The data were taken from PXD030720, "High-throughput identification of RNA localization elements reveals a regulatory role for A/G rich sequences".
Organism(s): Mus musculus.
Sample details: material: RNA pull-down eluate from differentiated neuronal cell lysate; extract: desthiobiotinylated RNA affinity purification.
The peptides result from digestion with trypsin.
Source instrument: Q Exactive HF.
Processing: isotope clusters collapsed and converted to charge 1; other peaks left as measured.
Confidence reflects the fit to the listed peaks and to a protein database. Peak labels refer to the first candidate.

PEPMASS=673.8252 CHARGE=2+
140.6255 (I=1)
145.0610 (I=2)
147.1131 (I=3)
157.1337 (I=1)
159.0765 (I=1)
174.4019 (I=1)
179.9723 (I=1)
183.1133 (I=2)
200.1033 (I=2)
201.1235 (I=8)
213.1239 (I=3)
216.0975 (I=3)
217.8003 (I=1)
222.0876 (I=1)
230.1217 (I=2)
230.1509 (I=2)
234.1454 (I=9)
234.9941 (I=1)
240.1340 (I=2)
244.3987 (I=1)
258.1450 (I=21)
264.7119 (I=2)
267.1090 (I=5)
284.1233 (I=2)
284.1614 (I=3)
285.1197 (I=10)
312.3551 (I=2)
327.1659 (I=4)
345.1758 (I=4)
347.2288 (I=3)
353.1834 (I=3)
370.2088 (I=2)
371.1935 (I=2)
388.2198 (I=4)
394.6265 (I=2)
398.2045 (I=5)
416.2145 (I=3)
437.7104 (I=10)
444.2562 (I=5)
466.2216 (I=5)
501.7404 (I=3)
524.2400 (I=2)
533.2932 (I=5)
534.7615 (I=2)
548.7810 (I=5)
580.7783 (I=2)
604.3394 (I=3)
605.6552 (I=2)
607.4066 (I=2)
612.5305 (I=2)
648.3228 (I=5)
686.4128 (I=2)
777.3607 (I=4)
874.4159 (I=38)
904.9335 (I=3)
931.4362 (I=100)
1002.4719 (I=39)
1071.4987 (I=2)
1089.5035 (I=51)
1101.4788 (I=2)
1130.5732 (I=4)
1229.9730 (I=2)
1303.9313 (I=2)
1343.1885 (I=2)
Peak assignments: y1 = 147.11; y2 = 234.15; y3 = 347.23; y5 = 533.29; y6 = 648.32; y7 = 777.36; y8 = 874.42; y8^2+ = 437.71; y9 = 931.44; y9^2+ = 466.22; y10 = 1002.47; y10^2+ = 501.74; y11 = 1089.50; b2 = 145.06; b3 = 258.15; b4 = 345.18; b5 = 416.21; y11-18 = 1071.50; b3-18 = 240.13; b4-18 = 327.17; b5-18 = 398.20; a3 = 230.15; a5 = 388.22; int(SA) = 159.08; int(LS-18) = 183.11; int(LS) = 201.12; int(SAG) = 216.10; int(GPE) = 284.12
Best hit: SGLSAGPEN[Deamidated]GELSK, 99%
Chemical formula: C55H91N15O24
Precursor error: -0.2 ppm
Share of listed intensity explained: 79%
Backbone bonds with an ion: 11 of 13
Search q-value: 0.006
Organism: Mus musculus
Observed mass: 1345.636 Da
Order not fixed by the main ion series: S1-G2, G10-E11